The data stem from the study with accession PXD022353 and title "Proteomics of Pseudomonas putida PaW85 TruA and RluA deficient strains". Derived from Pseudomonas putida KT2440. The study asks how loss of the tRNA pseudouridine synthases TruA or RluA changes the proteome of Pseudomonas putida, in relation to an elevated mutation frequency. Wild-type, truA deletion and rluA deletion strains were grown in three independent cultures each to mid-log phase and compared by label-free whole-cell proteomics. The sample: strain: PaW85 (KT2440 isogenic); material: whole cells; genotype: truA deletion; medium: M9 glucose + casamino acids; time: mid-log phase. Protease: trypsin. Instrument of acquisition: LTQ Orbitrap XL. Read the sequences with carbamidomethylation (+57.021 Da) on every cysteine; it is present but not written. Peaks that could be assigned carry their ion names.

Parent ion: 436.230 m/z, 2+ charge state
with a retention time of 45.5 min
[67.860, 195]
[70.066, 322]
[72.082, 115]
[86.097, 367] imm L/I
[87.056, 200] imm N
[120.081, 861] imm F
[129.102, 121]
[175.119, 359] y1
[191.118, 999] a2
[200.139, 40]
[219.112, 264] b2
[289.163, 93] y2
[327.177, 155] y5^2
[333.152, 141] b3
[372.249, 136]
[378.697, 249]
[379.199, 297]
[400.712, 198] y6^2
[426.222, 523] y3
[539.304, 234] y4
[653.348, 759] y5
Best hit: AFNIHNR, 99%
Chemical formula: C38H58N14O10 | Calculated monoisotopic mass: 870.4460 Da | Explained intensity: 78% | Backbone bonds with an ion: 6 of 6 | Protein: Ornithine carbamoyltransferase, catabolic (arcB, Q88P53) | Stretches of unproven order: none